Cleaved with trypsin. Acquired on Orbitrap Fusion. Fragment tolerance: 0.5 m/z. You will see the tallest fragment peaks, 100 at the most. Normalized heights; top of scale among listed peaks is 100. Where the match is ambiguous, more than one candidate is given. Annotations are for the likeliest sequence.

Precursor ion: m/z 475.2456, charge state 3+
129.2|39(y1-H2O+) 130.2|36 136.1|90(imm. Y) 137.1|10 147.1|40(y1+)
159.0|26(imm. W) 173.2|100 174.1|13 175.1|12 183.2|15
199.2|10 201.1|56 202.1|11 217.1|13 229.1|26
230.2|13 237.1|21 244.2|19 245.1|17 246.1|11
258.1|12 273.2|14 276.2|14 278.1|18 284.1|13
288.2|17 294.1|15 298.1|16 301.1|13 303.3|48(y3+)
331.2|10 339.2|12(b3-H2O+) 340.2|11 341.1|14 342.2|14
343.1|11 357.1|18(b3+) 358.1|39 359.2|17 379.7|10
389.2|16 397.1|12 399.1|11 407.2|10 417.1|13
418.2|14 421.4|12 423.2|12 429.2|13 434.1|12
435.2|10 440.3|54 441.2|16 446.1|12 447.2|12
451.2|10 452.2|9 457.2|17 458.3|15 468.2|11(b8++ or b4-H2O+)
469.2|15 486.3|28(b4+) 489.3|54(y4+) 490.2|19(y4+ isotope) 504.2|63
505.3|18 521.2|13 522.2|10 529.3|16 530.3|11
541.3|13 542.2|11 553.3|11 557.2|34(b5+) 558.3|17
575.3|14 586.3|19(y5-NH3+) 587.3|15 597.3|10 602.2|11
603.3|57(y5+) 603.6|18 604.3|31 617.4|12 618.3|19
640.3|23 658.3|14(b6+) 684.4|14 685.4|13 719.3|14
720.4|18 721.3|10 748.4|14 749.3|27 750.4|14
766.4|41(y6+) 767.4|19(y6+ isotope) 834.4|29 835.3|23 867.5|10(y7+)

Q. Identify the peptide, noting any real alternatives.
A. KLDEATYNWGVK (prob. 99%)

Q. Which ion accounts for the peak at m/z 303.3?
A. The ion observed at m/z 303.3 is y3+. It represents the last 3 residues (GVK), charge 1+.

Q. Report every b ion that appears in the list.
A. b3, b4, b5 and b6.

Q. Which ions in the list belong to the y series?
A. y1, y3, y4, y5, y6 and y7.